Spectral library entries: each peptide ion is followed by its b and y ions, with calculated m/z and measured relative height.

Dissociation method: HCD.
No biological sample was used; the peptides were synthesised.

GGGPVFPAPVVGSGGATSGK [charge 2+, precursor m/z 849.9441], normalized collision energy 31
- 147.113 | 1 <y1>,
- 172.072 | 1 <b3>,
- 204.134 | 2 <y2>,
- 269.124 | 8 <b4>,
- 291.166 | 3 <y3>,
- 368.193 | 25 <b5>,
- 392.214 | 4 <y4>,
- 463.251 | 2 <y5>,
- 508.772 | 8 <y12(2+)>,
- 515.261 | 19 <b6>,
- 520.273 | 3 <y6>,
- 544.291 | 1 <y13(2+)>,
- 577.294 | 8 <y7>,
- 592.817 | 3 <y14(2+)>,
- 612.314 | 2 <b7>,
- 664.326 | 7 <y8>,
- 666.351 | 8 <y15(2+)>,
- 683.351 | 5 <b8>,
- 721.348 | 26 <y9>,
- 764.412 | 1 <y17(2+)>,
- 780.404 | 1 <b9>,
- 820.416 | 20 <y10>,
- 821.433 | 2 <y19(2+)>,
- 879.472 | 1 <b10>,
- 919.484 | 3 <y11>,
- 978.541 | 1 <b11>,
- 1016.537 | 50 <y12>,
- 1087.574 | 10 <y13>,
- 1122.594 | 1 <b13>,
- 1184.627 | 100 <y14>,
- 1331.695 | 14 <y15>,
- 1430.764 | 1 <y16>

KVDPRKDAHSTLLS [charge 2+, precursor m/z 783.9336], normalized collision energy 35
- 106.050 | 2 <y1>,
- 110.071 | 14 <imm. H>,
- 219.134 | 10 <y2>,
- 228.171 | 4 <b2>,
- 343.198 | 100 <b3>,
- 486.261 | 4 <y9(2+)>,
- 524.288 | 19 <b9(2+)>,
- 567.804 | 17 <b10(2+)>,
- 612.838 | 28 <y11(2+)>,
- 618.328 | 41 <b11(2+)>,
- 657.357 | 13 <y6>,
- 674.870 | 73 <b12(2+)>,
- 728.394 | 3 <y7>,
- 731.412 | 52 <b13(2+)>,
- 839.473 | 13 <b7>,
- 910.510 | 6 <b8>,
- 971.516 | 2 <y9>,
- 1047.569 | 8 <b9>,
- 1224.670 | 30 <y11>,
- 1235.649 | 2 <b11>

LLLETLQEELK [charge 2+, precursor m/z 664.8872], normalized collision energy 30
- 147.113 | 7 <y1>,
- 227.175 | 100 <b2>,
- 260.197 | 7 <y2>,
- 340.259 | 13 <b3>,
- 389.239 | 5 <y3>,
- 469.302 | 7 <b4>,
- 518.282 | 12 <y4>,
- 551.803 | 10 <y9(2+)>,
- 570.350 | 4 <b5>,
- 608.345 | 3 <y10(2+)>,
- 646.341 | 16 <y5>,
- 683.434 | 2 <b6>,
- 759.425 | 23 <y6>,
- 860.472 | 60 <y7>,
- 989.515 | 60 <y8>,
- 1102.599 | 87 <y9>,
- 1215.683 | 8 <y10>

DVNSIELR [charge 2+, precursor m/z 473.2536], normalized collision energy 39
- 175.119 | 62 <y1>,
- 215.103 | 31 <b2>,
- 265.668 | 1 <y4(2+)>,
- 288.203 | 100 <y2>,
- 329.146 | 6 <b3>,
- 416.178 | 1 <b4>,
- 417.246 | 49 <y3>,
- 530.330 | 29 <y4>,
- 617.362 | 48 <y5>,
- 731.405 | 98 <y6>

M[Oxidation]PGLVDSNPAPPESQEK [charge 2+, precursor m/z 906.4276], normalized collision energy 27
- 147.113 | 2 <y1>,
- 245.095 | 9 <b2>,
- 276.155 | 3 <y2>,
- 302.117 | 4 <b3>,
- 404.214 | 2 <y3>,
- 415.201 | 14 <b4>,
- 491.246 | 9 <y4>,
- 491.746 | 1 <y9(2+)>,
- 514.269 | 13 <b5>,
- 620.289 | 1 <y5>,
- 629.296 | 6 <b6>,
- 699.331 | 1 <y13(2+)>,
- 716.328 | 2 <b7>,
- 717.341 | 9 <y6>,
- 784.384 | 3 <y15(2+)>,
- 814.394 | 100 <y7>,
- 830.371 | 8 <b8>,
- 832.910 | 7 <y16(2+)>,
- 885.431 | 6 <y8>,
- 927.424 | 2 <b9>,
- 982.484 | 46 <y9>,
- 998.461 | 19 <b10>,
- 1095.514 | 1 <b11>,
- 1096.527 | 8 <y10>,
- 1183.559 | 12 <y11>,
- 1298.586 | 27 <y12>,
- 1321.609 | 1 <b13>,
- 1397.654 | 17 <y13>,
- 1408.641 | 1 <b14>,
- 1510.738 | 3 <y14>,
- 1567.760 | 4 <y15>,
- 1665.742 | 1 <b16>

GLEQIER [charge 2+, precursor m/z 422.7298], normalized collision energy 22
- 171.113 | 45 <b2>,
- 175.119 | 15 <y1>,
- 273.156 | 1 <y4(2+)>,
- 300.155 | 8 <b3>,
- 304.162 | 25 <y2>,
- 337.677 | 15 <y5(2+)>,
- 394.219 | 5 <y6(2+)>,
- 417.246 | 27 <y3>,
- 428.214 | 4 <b4>,
- 541.298 | 2 <b5>,
- 545.304 | 48 <y4>,
- 670.341 | 1 <b6>,
- 674.347 | 100 <y5>

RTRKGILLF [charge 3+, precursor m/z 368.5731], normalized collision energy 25
- 166.086 | 39 <y1>,
- 279.170 | 4 <y2>,
- 300.190 | 1 <b5(2+)>,
- 356.732 | 5 <b6(2+)>,
- 413.275 | 52 <b7(2+)>,
- 469.817 | 100 <b8(2+)>,
- 712.458 | 1 <b6>,
- 825.542 | 1 <b7>

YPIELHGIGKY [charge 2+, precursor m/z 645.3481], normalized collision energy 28
- 182.081 | 88 <y1>,
- 261.123 | 17 <b2>,
- 310.176 | 7 <y2>,
- 367.198 | 12 <y3>,
- 374.207 | 7 <b3>,
- 405.711 | 3 <b7(2+)>,
- 503.250 | 9 <b4>,
- 515.290 | 9 <y9(2+)>,
- 537.303 | 13 <y5>,
- 554.811 | 36 <b10(2+)>,
- 563.816 | 100 <y10(2+)>,
- 674.362 | 16 <y6>,
- 753.393 | 10 <b6>,
- 787.446 | 12 <y7>,
- 810.414 | 8 <b7>,
- 916.489 | 23 <y8>,
- 980.520 | 10 <b9>,
- 1029.573 | 31 <y9>,
- 1126.625 | 11 <y10>

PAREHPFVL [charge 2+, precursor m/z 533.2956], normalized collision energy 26
- 132.102 | 6 <y1>,
- 231.170 | 8 <y2>,
- 344.680 | 7 <b6(2+)>,
- 418.214 | 96 <b7(2+)>,
- 467.748 | 100 <b8(2+)>,
- 475.292 | 18 <y4>,
- 591.300 | 41 <b5>,
- 835.421 | 7 <b7>

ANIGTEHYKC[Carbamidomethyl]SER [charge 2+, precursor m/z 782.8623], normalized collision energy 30
- 175.119 | 35 <y1>,
- 186.087 | 84 <b2>,
- 391.194 | 18 <y3>,
- 490.224 | 16 <y7(2+)>,
- 551.224 | 44 <y4>,
- 554.746 | 22 <y8(2+)>,
- 633.780 | 88 <y10(2+)>,
- 679.319 | 40 <y5>,
- 690.322 | 100 <y11(2+)>,
- 723.342 | 23 <b7>,
- 747.344 | 33 <y12(2+)>,
- 842.383 | 66 <y6>,
- 886.405 | 15 <b8>,
- 979.441 | 59 <y7>,
- 1108.484 | 41 <y8>,
- 1266.553 | 87 <y10>

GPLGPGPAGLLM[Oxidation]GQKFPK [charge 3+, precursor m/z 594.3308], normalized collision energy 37
- 147.113 | 48 <y1>,
- 155.081 | 100 <b2>,
- 244.166 | 91 <y2>,
- 268.166 | 25 <b3>,
- 325.187 | 22 <b4>,
- 391.234 | 18 <y3>,
- 426.226 | 7 <y7(2+)>,
- 479.261 | 33 <b6>,
- 519.329 | 9 <y4>,
- 576.314 | 5 <b7>,
- 647.351 | 5 <b8>,
- 651.866 | 10 <y12(2+)>,
- 680.376 | 8 <y13(2+)>,
- 728.903 | 14 <y14(2+)>,
- 757.413 | 9 <y15(2+)>,
- 817.457 | 20 <b10>,
- 851.444 | 17 <y7>,
- 930.541 | 7 <b11>,
- 964.528 | 9 <y8>

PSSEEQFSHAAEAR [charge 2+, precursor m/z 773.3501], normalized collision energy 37
- 175.119 | 34 <y1>,
- 185.092 | 31 <b2>,
- 246.156 | 68 <y2>,
- 272.124 | 19 <b3>,
- 375.199 | 14 <y3>,
- 401.167 | 19 <b4>,
- 446.236 | 26 <y4>,
- 517.273 | 49 <y5>,
- 530.209 | 15 <b5>,
- 654.332 | 60 <y6>,
- 658.268 | 5 <b6>,
- 681.308 | 16 <y12(2+)>,
- 724.824 | 14 <y13(2+)>,
- 741.364 | 100 <y7>,
- 888.432 | 91 <y8>,
- 1016.491 | 54 <y9>,
- 1145.533 | 44 <y10>,
- 1274.576 | 17 <y11>,
- 1300.544 | 5 <b12>,
- 1361.608 | 19 <y12>,
- 1448.640 | 16 <y13>

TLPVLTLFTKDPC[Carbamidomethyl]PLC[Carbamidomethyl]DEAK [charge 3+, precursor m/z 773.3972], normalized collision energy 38
- 147.113 | 23 <y1>,
- 215.139 | 57 <b2>,
- 218.150 | 26 <y2>,
- 312.192 | 6 <b3>,
- 347.193 | 8 <y3>,
- 411.260 | 32 <b4>,
- 416.697 | 4 <y7(2+)>,
- 462.219 | 11 <y4>,
- 524.344 | 9 <b5>,
- 622.250 | 30 <y5>,
- 666.800 | 9 <y11(2+)>,
- 735.334 | 7 <y6>,
- 790.858 | 8 <y13(2+)>,
- 832.387 | 93 <y7>,
- 897.924 | 8 <y15(2+)>,
- 954.466 | 7 <y16(2+)>,
- 992.418 | 11 <y8>,
- 1089.470 | 100 <y9>,
- 1204.497 | 24 <y10>,
- 1332.592 | 12 <y11>,
- 1433.640 | 6 <y12>